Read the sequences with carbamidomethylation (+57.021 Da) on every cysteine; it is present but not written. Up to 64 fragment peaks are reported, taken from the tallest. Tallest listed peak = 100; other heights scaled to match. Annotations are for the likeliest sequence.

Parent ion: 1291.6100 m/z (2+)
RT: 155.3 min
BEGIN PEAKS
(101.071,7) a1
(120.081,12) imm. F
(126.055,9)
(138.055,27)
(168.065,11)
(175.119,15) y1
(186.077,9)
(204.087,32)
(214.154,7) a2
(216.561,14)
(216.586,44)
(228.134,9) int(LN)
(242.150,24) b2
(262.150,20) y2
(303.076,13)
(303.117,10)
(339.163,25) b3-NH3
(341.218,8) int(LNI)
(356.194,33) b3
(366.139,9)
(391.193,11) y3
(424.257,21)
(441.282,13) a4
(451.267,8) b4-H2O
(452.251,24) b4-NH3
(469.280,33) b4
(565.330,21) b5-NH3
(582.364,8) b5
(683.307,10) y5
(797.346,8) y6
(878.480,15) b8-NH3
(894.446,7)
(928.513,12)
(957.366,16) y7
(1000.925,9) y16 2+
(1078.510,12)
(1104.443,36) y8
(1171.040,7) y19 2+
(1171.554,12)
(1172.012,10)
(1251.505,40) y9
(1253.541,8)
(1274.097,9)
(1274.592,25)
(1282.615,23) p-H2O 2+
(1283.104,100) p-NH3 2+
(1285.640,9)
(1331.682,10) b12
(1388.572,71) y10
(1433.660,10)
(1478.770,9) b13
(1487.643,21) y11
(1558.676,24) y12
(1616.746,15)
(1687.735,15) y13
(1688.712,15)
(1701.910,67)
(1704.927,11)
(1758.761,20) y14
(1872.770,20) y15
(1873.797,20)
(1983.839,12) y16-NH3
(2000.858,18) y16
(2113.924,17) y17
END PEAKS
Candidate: QLNIIQNAEAVHFFCNYEESR (0.99)
Modified residues: only the fixed ones
Formula: C113H168N32O36S
Monoisotopic mass: 2581.2020 Da
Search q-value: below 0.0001
Taxon: Homo sapiens
Measured neutral mass: 2581.205 Da
Stretches of unproven order: Q1-L2, Y17-E18

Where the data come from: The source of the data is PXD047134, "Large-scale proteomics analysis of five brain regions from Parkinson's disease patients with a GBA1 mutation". Sampled organism(s): Homo sapiens. Conditions of this sample: material: brain tissue; clinical group: idiopathic Parkinson's disease. Digestion was done with trypsin. Mass spectrometer: Q Exactive HF. Fragmentation method: HCD.